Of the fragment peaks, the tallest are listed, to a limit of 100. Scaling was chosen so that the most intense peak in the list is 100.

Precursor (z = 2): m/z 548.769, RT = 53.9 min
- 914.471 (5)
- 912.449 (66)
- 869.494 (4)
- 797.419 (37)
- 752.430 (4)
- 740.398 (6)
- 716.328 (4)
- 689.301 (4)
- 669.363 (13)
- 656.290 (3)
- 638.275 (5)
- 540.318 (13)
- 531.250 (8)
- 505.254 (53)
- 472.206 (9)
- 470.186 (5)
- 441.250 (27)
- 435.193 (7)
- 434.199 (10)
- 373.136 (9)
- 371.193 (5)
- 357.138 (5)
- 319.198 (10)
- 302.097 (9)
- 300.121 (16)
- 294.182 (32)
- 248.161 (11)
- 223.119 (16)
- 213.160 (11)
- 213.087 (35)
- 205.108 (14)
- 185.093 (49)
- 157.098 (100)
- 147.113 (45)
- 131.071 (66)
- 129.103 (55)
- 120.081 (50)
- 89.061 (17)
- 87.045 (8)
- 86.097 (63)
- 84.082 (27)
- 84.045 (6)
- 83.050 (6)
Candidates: {"SPDGAEVFFK": "high, 99%"}
Modifications: none | Formula: C51H73N11O16 | Share of listed intensity explained: 69% | Source protein: Small ubiquitin-related modifier (PF3D7_0505800, Q8I444) | Residues: 29-38 | Species: Plasmodium falciparum | Neutral mass: 1095.523 Da
Labelled peaks:
Imm-E-H2O 84.045
Imm-K-NH3 84.082
Imm-F 120.081
y1-H2O 129.103
y1 147.113
a2 157.098
b2 185.093
PD internal 213.087
y2 294.182
b3 300.121
b4 357.138
DGAE internal 373.136
y3 441.250
PDGAE internal 470.186
y9²⁺ 505.254
y4 540.318
b7-H2O 638.275
b7 656.290
y5 669.363
y6 740.398
y7 797.419
y8 912.449

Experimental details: The origin of the sample is Plasmodium falciparum 3D7. Recorded for this sample: strain: 3D7. The enzyme used for digestion was trypsin. Instrument: Q Exactive HF-X, HCD.